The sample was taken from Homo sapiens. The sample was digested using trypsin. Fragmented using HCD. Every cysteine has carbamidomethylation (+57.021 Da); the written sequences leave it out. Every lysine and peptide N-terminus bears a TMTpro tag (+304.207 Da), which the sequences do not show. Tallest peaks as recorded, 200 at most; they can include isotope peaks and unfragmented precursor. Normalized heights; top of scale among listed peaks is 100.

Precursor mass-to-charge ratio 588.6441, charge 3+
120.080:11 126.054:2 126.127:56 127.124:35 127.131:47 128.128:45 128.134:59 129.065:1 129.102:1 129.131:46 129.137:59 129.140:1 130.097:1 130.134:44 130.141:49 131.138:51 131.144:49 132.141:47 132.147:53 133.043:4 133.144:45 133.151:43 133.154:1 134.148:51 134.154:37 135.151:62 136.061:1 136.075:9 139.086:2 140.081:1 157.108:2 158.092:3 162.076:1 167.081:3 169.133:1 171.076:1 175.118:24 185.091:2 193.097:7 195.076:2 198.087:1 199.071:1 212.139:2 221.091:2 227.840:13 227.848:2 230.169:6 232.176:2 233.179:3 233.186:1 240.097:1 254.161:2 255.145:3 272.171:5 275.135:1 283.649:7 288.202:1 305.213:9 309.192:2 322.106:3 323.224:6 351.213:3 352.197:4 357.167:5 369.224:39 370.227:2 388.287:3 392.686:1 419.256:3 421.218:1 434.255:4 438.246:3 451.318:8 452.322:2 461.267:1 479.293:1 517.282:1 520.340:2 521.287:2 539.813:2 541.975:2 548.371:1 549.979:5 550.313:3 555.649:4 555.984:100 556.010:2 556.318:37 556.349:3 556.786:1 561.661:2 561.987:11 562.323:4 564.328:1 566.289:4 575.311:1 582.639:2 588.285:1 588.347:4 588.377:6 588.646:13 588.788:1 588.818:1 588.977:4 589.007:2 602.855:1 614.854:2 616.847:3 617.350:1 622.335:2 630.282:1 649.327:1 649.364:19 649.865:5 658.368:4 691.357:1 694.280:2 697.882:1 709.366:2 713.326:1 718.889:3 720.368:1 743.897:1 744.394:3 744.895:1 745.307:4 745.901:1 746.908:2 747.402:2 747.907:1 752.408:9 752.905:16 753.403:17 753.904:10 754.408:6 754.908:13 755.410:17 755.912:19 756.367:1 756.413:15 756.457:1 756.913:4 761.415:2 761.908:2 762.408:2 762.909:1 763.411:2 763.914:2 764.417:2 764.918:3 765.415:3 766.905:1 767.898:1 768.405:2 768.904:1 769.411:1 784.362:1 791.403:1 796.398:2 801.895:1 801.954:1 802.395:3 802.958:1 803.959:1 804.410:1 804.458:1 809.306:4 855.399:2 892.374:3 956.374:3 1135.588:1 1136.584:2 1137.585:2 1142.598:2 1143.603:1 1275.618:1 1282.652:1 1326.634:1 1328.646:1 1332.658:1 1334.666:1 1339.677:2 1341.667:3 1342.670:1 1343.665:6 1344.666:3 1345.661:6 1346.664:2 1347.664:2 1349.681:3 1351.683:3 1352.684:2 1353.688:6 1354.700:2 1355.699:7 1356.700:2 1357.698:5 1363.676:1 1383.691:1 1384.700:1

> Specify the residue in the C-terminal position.
Arginine, i.e. R.

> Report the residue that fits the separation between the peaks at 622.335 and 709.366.
The interval measures 87.031 and matches serine (S), residue mass 87.032.

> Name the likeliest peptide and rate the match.
ESTSSKS[Phospho]PPR
Assignment confidence: 99%

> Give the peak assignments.
555.98,precursor-H3PO4³⁺
135.15,reporter ion
128.13,reporter ion
129.14,reporter ion
126.13,reporter ion
132.15,reporter ion
131.14,reporter ion
134.15,reporter ion
130.14,reporter ion
131.14,reporter ion
132.14,reporter ion
127.13,reporter ion
129.13,reporter ion
133.14,reporter ion
128.13,reporter ion
130.13,reporter ion
133.15,reporter ion
369.22,y3
556.32,precursor-H3PO4³⁺ 13C
134.15,reporter ion
127.12,reporter ion
175.12,y1
649.36,b7-H3PO4²⁺
588.65,precursor³⁺
305.21,tag ion
272.17,y2
649.87,b7-H3PO4²⁺ 13C
588.98,precursor³⁺ 13C
434.26,b1
352.20,y3-NH3
255.15,y2-NH3
158.09,y1-NH3
438.25,y4-H3PO4
351.21,y3-H2O
616.85,y9-H3PO4²⁺
614.85,b6²⁺
622.34,b3
709.37,b4
370.23,y3 13C
521.29,b2
157.11,y1-H2O
768.41,a5
796.40,b5
254.16,y2-H2O
582.64,precursor-H2O³⁺
691.36,b4-H2O
133.15,reporter ion
769.41,a5 13C
479.29,y6-H3PO4²⁺
129.14,reporter ion
617.35,y9-H3PO4²⁺ 13C

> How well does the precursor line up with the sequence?
Calculated m/z: 588.6443; error: -0.4 ppm.

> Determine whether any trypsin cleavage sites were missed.
1 (after K6).

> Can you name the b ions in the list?
b1, b2, b3, b4, b5 and b6.